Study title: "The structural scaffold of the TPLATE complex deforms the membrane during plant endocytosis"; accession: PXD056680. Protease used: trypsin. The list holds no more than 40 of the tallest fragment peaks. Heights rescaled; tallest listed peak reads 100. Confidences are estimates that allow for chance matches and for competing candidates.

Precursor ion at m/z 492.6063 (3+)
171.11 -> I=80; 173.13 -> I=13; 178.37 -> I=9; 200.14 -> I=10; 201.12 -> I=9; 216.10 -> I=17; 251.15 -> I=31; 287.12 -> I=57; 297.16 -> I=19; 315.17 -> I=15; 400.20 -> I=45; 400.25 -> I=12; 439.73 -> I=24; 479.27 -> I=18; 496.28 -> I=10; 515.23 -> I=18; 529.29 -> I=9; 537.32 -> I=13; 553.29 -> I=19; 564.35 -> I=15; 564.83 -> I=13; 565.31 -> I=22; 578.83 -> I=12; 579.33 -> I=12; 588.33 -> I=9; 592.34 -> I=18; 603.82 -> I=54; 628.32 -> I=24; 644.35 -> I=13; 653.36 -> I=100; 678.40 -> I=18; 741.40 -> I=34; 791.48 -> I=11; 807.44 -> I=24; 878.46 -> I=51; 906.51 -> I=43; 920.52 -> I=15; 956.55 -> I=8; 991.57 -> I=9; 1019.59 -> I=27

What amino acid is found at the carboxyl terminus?
The residue is methionine (M).

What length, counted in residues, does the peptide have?
A total of 13 residues.

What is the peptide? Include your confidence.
{"AVVTNLHLLDLHM": "almost certain"}

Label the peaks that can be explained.
171.11 (b2) | 173.13 (int(VT-CO)) | 201.12 (int(VT)) | 216.10 (int(TN)) | 251.15 (int(LH)) | 287.12 (y2) | 297.16 (int(VTN-H2O)) | 315.17 (int(VTN)) | 400.20 (y3) | 439.73 (y7++) | 479.27 (int(HLLD)) | 496.28 (y8++) | 515.23 (y4) | 553.29 (y9++) | 603.82 (y10++) | 628.32 (y5) | 644.35 (y11-H2O++) | 653.36 (y11++) | 741.40 (y6) | 878.46 (y7)

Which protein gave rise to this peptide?
Protein TPLATE (TPLATE, F4J8D3), residues 365 to 377 (not unique: other genes encoding it, 1).

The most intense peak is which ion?
That's y11++ at m/z 653.36, in other words the last 11 residues (VTNLHLLDLHM), charge 2+.